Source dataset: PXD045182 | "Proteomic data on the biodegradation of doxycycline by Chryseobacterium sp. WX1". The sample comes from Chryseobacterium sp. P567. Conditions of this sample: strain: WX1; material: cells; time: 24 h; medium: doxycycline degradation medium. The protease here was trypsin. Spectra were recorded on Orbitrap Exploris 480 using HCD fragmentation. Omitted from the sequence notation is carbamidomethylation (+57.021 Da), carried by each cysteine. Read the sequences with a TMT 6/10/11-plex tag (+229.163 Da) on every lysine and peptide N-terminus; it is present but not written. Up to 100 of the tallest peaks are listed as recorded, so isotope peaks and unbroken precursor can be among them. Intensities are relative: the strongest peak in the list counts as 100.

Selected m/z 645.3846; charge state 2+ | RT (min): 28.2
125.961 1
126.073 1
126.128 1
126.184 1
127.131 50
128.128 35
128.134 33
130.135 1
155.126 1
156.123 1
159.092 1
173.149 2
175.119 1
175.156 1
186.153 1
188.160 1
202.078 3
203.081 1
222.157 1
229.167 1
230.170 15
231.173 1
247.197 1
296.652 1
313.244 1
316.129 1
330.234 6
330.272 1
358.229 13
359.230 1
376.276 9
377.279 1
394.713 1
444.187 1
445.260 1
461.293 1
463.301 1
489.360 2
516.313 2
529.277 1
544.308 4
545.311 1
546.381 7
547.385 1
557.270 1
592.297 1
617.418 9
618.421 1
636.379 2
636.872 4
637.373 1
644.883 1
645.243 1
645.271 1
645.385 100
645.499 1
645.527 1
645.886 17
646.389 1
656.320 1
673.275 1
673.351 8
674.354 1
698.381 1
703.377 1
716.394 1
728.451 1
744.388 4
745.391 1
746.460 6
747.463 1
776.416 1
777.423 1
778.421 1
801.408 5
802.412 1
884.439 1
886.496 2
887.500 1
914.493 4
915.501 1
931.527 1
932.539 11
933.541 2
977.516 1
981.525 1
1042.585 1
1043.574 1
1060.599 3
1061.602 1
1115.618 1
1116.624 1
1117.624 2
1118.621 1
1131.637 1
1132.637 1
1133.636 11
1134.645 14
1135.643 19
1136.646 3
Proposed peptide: QWEAGIK 99%
Formula: C54[13C]8H98N12[15N]2O15
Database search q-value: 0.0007
Precursor neutral mass: 1288.755 Da
Residues whose order the peaks leave open: none
What each peak is: 126.128 reporter | 127.131 reporter | 128.128 reporter | 128.134 reporter | 130.135 reporter | 159.092 immonium W | 230.170 whole tag | 231.173 whole tag 13C | 316.129 WE internal | 330.234 a1+ | 358.229 b1+ | 359.230 b1+ 13C | 376.276 y1+ | 377.279 y1+ 13C | 444.187 WEAG internal | 489.360 y2+ | 516.313 a2+ | 544.308 b2+ | 545.311 b2+ 13C | 546.381 y3+ | 547.385 y3+ 13C | 617.418 y4+ | 618.421 y4+ 13C | 636.379 p-H2O++ | 636.872 p-NH3++ | 637.373 p-NH3++ 13C | 645.385 p++ | 645.886 p++ 13C | 646.389 p++ 13C2 | 656.320 b3-NH3+ | 673.351 b3+ | 674.354 b3+ 13C | 716.394 a4+ | 728.451 y5-H2O+ | 744.388 b4+ | 745.391 b4+ 13C | 746.460 y5+ | 747.463 y5+ 13C | 801.408 b5+ | 802.412 b5+ 13C | 886.496 a6+ | 887.500 a6+ 13C | 914.493 b6+ | 915.501 b6+ 13C | 932.539 y6+ | 933.541 y6+ 13C